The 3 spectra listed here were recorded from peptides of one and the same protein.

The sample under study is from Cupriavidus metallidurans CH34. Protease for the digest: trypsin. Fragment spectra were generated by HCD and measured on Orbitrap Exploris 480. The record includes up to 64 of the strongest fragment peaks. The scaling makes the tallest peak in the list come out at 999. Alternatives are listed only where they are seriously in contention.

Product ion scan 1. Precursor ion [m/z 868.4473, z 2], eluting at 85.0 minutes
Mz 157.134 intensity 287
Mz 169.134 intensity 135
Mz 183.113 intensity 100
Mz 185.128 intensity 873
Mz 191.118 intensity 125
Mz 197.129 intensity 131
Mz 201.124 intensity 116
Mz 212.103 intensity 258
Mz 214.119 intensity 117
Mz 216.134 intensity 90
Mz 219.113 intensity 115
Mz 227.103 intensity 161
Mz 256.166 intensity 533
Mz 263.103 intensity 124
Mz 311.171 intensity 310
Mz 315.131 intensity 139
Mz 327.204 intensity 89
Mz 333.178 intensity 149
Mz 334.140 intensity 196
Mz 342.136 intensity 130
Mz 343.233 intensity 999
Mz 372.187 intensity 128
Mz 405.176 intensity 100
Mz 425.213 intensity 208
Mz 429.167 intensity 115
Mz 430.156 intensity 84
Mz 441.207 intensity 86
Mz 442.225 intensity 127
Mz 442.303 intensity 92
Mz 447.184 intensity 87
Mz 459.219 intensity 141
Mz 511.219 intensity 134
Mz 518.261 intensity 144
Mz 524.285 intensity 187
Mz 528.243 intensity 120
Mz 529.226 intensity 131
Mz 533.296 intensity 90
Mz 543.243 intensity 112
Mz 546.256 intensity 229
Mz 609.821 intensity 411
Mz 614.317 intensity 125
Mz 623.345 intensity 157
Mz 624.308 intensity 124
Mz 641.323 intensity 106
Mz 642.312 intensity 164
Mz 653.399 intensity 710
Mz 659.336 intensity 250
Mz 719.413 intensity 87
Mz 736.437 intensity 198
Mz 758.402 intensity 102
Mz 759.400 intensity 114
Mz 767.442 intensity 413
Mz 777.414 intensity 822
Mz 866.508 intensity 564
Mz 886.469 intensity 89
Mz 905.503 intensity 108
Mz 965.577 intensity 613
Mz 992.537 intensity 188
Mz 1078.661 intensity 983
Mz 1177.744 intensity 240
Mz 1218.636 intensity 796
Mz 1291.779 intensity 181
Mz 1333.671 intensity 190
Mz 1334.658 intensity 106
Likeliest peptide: LAAFDPESKPFSLGEK (99%)
Matched peaks: 157.13 a2 | 185.13 b2 | 256.17 b3 | 333.18 y3 | 334.14 AFD internal | 405.18 AAFD internal | 518.26 b5 | 533.30 y5 | 609.82 y11(2+) | 759.40 y7-H2O | 777.41 y7 | 905.50 y8 | 992.54 y9 | 1218.64 y11 | 1333.67 y12
Another precursor seems to contribute: ISSGTNVLVVNPNVPVK [z=2] - 201.12 b2 | 343.23 y3 | 442.30 y4 | 653.40 y6 | 659.34 b7 | 767.44 y7 | 866.51 y8 | 965.58 y9 | 1078.66 y10 | 1291.78 y12

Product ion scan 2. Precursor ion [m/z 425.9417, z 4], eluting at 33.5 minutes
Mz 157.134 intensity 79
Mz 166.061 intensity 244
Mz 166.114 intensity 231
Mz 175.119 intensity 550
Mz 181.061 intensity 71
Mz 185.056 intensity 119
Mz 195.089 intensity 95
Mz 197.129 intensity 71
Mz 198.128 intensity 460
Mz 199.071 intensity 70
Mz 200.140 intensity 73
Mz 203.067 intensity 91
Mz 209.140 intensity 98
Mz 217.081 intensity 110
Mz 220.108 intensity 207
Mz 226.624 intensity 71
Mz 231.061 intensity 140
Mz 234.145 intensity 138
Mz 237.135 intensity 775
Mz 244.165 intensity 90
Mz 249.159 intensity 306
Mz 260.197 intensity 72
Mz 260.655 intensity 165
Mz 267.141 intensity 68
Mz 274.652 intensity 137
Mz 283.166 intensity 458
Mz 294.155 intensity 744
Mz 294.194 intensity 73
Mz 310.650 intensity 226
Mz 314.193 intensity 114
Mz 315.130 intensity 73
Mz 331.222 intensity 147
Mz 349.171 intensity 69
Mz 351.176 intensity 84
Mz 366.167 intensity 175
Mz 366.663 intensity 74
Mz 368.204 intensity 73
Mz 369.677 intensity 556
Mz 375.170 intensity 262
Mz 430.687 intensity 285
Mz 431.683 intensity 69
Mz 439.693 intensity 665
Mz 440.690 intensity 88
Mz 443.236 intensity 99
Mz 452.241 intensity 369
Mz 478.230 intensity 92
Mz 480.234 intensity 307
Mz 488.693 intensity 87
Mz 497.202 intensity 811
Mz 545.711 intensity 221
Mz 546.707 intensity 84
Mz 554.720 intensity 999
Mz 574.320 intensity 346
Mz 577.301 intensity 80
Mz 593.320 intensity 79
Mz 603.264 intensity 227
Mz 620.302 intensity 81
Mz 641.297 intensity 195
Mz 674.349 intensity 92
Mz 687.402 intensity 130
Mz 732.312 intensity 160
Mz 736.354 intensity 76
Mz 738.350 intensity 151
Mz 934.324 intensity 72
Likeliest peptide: VHGWIDDEEC(cam)ERR (99%)
Matched peaks: 166.11 y2(2+) | 175.12 y1 | 195.09 HG internal | 203.07 DD-CO internal | 209.14 a2 | 231.06 DD internal | 237.14 b2 | 294.16 b3 | 310.65 y4(2+) | 314.19 y2-NH3 | 331.22 y2 | 366.17 y5-H2O(2+) | 375.17 y5(2+) | 430.69 y6-H2O(2+) | 439.69 y6(2+) | 443.24 y3-NH3 | 452.24 a4 | 480.23 b4 | 488.69 y7-NH3(2+) | 497.20 y7(2+) | 545.71 y8-H2O(2+) | 554.72 y8(2+) | 593.32 b5 | 603.26 y4-NH3 | 732.31 y5-NH3

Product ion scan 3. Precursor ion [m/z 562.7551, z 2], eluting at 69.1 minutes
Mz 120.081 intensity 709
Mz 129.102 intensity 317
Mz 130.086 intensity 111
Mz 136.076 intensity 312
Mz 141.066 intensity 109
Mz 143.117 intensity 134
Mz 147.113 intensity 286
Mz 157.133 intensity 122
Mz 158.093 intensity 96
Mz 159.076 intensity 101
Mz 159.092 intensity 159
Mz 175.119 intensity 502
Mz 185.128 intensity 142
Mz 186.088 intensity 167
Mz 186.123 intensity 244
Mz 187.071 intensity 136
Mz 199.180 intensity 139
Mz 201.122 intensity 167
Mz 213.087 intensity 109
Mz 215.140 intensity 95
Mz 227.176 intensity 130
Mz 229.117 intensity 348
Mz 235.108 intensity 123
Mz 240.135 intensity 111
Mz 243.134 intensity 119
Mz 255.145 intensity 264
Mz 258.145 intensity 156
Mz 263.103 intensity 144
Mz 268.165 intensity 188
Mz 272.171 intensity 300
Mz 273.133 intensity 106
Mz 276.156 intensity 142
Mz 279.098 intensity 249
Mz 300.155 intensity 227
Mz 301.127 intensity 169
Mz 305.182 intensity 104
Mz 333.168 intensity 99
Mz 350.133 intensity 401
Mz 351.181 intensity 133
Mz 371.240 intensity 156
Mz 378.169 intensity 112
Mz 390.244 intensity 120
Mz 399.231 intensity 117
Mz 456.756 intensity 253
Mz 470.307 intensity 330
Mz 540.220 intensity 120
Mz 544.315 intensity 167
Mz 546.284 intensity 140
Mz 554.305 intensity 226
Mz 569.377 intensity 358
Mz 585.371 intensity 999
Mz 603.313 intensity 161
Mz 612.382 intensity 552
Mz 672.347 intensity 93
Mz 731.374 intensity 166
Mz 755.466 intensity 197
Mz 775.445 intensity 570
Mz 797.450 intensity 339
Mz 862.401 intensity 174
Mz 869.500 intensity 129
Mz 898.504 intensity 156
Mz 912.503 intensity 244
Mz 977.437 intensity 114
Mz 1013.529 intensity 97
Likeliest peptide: FDMQDLAER (99%)
Matched peaks: 120.08 imm F | 158.09 y1-NH3 | 175.12 y1 | 235.11 a2 | 263.10 b2 | 603.31 y5 | 731.37 y6 | 862.40 y7 | 977.44 y8

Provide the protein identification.
Polyphosphate kinase-2-related domain-containing protein (Rmet_0152, Q1LS38).

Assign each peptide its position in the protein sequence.
LAAFDPESKPFSLGEK (16-31), VHGWIDDEECERR (135-147), FDMQDLAER (194-202).

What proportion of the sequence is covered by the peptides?
38/269 residues (14%).